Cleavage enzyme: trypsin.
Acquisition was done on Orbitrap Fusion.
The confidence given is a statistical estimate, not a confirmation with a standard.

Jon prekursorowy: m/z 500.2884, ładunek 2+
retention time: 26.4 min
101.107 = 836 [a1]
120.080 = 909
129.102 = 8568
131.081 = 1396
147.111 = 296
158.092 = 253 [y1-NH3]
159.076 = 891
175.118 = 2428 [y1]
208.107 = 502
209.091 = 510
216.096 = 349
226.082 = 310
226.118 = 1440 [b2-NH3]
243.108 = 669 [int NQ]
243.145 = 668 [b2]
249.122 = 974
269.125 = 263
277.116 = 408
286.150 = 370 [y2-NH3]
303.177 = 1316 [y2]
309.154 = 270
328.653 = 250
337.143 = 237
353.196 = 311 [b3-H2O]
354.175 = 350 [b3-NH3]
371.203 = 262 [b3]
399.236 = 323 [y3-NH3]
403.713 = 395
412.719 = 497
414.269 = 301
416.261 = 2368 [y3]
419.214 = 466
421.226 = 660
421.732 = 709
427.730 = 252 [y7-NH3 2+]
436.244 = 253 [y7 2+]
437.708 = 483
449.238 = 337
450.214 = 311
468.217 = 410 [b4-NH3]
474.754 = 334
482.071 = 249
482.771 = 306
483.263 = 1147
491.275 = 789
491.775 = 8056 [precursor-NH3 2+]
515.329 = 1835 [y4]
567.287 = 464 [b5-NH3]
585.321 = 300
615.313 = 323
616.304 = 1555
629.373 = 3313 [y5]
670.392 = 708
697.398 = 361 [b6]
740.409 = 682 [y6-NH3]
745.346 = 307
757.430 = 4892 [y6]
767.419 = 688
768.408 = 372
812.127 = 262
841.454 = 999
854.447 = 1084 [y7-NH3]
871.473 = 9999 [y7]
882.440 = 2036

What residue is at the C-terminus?
R (arginine).

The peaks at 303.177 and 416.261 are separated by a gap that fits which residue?
Delta = 113.084; match: leucine or isoleucine (L/I) (residue mass 113.084).

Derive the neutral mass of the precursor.
That works out to 998.562 Da: (m/z − 1.00728) × 2.

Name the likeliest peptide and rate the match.
KNQNVLQR - 0.99

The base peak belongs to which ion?
m/z 871.473, ion y7, the last 7 residues (NQNVLQR), charge 1+.

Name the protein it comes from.
PTS system trehalose-specific IIBC component (treP, C0CXU8, [Clostridium] asparagiforme), residues 97 to 104.

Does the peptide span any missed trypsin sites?
Cleavage was missed after K1, for a total of 1.

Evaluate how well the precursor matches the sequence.
The calculated m/z comes out at 500.2883, for an error of +0.1 ppm.